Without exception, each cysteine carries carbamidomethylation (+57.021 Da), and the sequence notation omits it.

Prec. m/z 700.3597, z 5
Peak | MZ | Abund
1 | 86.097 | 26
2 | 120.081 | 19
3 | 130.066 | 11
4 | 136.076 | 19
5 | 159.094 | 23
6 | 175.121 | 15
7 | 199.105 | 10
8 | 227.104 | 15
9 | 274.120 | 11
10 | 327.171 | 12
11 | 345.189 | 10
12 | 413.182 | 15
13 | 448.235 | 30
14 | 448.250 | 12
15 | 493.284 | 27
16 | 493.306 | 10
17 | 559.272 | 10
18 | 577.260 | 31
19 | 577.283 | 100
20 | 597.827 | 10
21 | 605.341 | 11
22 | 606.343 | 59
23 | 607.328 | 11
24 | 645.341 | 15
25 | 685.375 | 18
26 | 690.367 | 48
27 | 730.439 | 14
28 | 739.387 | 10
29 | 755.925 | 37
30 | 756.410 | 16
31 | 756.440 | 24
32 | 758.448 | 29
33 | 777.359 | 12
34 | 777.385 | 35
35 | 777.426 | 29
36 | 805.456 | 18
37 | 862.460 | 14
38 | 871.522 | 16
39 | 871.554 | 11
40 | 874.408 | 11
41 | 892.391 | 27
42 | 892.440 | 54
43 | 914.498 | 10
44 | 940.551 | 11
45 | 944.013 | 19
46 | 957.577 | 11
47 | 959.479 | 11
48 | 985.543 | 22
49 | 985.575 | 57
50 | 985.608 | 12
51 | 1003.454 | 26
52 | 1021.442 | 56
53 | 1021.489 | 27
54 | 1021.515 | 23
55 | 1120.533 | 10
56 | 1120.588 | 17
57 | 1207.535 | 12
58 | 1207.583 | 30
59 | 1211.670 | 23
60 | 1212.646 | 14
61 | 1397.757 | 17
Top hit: AVVHTHLLNPEWLVNYFGSLSVEDSLECLR
Match confidence: confident, 99%
Molecular formula: C158H241N41O47S | Theoretical neutral mass: 3496.7449 Da | Mass error: +4.9 ppm | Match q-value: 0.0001 | Source protein: Clathrin heavy chain 1 (CLTC, Q00610) | Location: 639-668 | Neutral mass: 3496.762 Da
Explained peaks:
86.097,imm L/I
120.081,imm F
136.076,imm Y
159.094,imm W
175.121,y1
227.104,PE internal
413.182,PEW internal
448.235,y3
493.284,b9(2+)
559.272,y4-H2O
577.283,y4
597.827,b11-NH3(2+)
606.343,b11(2+)
645.341,b6
690.367,y5
730.439,a7
739.387,PEWLVN internal
755.925,b13(2+)
758.448,b7
777.385,y6
805.456,b14(2+)
862.460,b15(2+)
871.522,b8
874.408,y7-H2O
892.440,y7
944.013,b16(2+)
957.577,a9
985.543,b9
1003.454,y8-H2O
1021.442,y8
1120.533,y9
1207.583,y10
1211.670,b11
1397.757,b12

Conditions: Organism of origin: Homo sapiens. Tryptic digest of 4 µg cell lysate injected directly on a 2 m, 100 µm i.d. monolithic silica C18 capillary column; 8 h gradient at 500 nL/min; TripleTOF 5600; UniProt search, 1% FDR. Protease used: trypsin. The instrument in this experiment was TripleTOF 5600.